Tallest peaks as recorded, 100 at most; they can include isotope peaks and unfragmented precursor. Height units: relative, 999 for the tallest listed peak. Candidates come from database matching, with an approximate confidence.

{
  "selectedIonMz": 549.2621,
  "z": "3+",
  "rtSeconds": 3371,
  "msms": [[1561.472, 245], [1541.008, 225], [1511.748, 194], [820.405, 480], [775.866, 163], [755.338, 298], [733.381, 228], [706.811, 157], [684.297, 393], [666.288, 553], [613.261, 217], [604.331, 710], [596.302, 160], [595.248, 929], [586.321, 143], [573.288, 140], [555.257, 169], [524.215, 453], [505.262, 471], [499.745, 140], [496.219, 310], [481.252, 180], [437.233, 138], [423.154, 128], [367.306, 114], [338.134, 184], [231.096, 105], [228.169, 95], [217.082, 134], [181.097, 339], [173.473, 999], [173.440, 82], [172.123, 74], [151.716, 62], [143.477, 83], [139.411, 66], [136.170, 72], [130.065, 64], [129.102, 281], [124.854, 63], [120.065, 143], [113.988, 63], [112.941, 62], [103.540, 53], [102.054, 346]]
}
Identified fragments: 595.248: b5-H2O; 604.331: y5; 666.288: b6-H2O; 820.405: y7; 505.262: y4; 524.215: b4-H2O; 684.297: b6; 102.054: a1; 755.338: b7; 733.381: y6; 613.261: b5; 338.134: b3-H2O; 555.257: internal PEWAA; 120.065: y1; 586.321: y5-H2O; 217.082: internal SE; 231.096: y2-NH3; 228.169: internal VK
Assignment: EPEWAAAASEVKEQT
Estimated confidence: 0.99
Monoisotopic mass: 1644.7631 Da; Explained intensity: 57%; Protein match: Protein disulfide-isomerase A6 (PDIA6, Q15084)

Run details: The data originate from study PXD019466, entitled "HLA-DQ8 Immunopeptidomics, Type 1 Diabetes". Species sampled: Homo sapiens. Peptides presented by HLA-DQ8 were immunopurified from one EBV-transformed B lymphoblastoid cell line to identify linear, spliced and modified peptides. The design is a single sample split into HPLC fractions, with no comparison between conditions. Recorded for this sample: material: B lymphoblastoid cells (EBV-transformed), HLA-DQ8 immunopurified peptides; extract: anti-HLA-DQ immunoaffinity, acid elution. No protease was added before measurement. These spectra were measured on Orbitrap Fusion.